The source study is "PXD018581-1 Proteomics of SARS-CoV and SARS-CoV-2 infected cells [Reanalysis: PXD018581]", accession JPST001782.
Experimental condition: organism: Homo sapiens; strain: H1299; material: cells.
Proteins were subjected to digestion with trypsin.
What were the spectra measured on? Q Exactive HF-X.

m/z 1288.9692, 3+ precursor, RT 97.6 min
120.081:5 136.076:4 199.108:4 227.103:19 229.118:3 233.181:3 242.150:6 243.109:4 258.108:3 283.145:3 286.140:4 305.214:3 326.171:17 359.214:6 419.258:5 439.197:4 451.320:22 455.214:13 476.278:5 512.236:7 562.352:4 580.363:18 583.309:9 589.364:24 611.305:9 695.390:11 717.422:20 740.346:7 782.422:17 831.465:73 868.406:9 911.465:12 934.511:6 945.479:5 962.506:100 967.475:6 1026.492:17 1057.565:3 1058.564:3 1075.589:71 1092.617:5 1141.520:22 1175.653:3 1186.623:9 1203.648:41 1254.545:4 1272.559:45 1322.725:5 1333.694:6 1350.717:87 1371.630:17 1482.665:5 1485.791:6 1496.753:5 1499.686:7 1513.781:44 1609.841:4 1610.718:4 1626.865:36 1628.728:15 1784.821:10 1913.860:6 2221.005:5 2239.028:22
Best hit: (+304.21)-NGIQNMLQFYIPEVEGVEQVMDDESDEK(+304.21) 99%
Modified residues: a TMTpro tag on the N-terminus and a TMTpro tag on K28
Chemical formula: C155[13C]14H264N36[15N]4O58S2
Calculated mass: 3863.8731 Da
Precursor mass error: +3.3 ppm
Matched intensity: 95%
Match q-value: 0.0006
Precursor neutral mass: 3863.886 Da
Stretches of unproven order: P12-V14, G16-V17
Peak identities: 120.081 -> imm. F; 136.076 -> imm. Y; 199.108 -> int PE-CO; 227.103 -> int PE; 229.118 -> int EV; 242.150 -> int IQ; 243.109 -> int QN; 258.108 -> int EQ; 286.140 -> int VEG; 305.214 -> whole tag; 326.171 -> int PEV; 419.258 -> b1; 439.197 -> int QFY; 451.320 -> y1; 455.214 -> int PEVE; 476.278 -> b2; 512.236 -> int PEVEG; 562.352 -> y2-H2O; 580.363 -> y2; 589.364 -> b3; 611.305 -> int PEVEGV; 695.390 -> y3; 717.422 -> b4; 782.422 -> y4; 831.465 -> b5; 911.465 -> y5; 934.511 -> a6; 945.479 -> b6-NH3; 962.506 -> b6; 1026.492 -> y6; 1058.564 -> b7-NH3; 1075.589 -> b7; 1141.520 -> y7; 1175.653 -> a8; 1186.623 -> b8-NH3; 1203.648 -> b8; 1254.545 -> y8-H2O; 1272.559 -> y8; 1322.725 -> a9; 1333.694 -> b9-NH3; 1350.717 -> b9; 1371.630 -> y9; 1482.665 -> y10-NH3; 1485.791 -> a10; 1496.753 -> b10-NH3; 1499.686 -> y10; 1513.781 -> b10; 1609.841 -> b11-NH3; 1610.718 -> y11-H2O; 1626.865 -> b11; 1628.728 -> y11; 1784.821 -> y13; 1913.860 -> y14; 2221.005 -> y17-H2O; 2239.028 -> y17